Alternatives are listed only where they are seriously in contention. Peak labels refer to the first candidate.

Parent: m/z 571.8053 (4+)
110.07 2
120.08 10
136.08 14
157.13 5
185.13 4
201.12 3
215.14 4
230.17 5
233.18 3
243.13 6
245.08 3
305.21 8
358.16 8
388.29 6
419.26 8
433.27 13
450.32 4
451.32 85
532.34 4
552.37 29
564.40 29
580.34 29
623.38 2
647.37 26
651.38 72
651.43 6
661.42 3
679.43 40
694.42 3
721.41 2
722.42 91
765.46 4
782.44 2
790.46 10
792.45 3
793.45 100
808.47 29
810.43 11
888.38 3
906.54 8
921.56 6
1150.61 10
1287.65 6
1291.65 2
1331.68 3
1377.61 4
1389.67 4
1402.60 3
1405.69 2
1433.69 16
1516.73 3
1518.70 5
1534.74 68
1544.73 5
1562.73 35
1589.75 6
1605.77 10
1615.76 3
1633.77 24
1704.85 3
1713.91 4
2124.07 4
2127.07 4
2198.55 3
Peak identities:
| m/z | ion |
|---|---|
| 451.32 | y1 +K(tmtpro) |
| 552.37 | y2 +T |
| 651.43 | y3 +V |
| 419.26 | b1 +(tmtpro)-N |
| 532.34 | b2 +L |
| 647.37 | b3 +D |
| 810.43 | b4 +Y |
| 1562.73 | b11 |
| 1633.77 | b12 +A |
| 1287.65 | y9-NH3 |
| 1150.61 | b8-H2O |
| 1544.73 | b11-H2O |
| 1615.76 | b12-H2O |
| 782.44 | a4 |
| 1534.74 | a11 |
| 1605.77 | a12 |
| 136.08 | imm(Y) |
| 305.21 | intact tag |
First choice: (tmtpro)-NLDYVATSINEAVTK(tmtpro) plus a calcium ion in place of two protons (+37.947 Da), site not determined
Confidence: probable, 90%
Source protein: Aspartate aminotransferase, cytoplasmic (Got1, P13221) | Organism: Rattus norvegicus

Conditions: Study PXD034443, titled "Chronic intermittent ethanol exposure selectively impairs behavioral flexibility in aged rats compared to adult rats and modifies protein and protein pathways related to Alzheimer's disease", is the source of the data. In terms of species, the sample is from Rattus norvegicus. Conditions of this sample: material: hippocampus; time: aged (70 weeks old at start); tmt mix: ethanol gavage and water gavage rats; fraction: 6. Proteins were cut into peptides with trypsin. Data were collected on Q Exactive HF.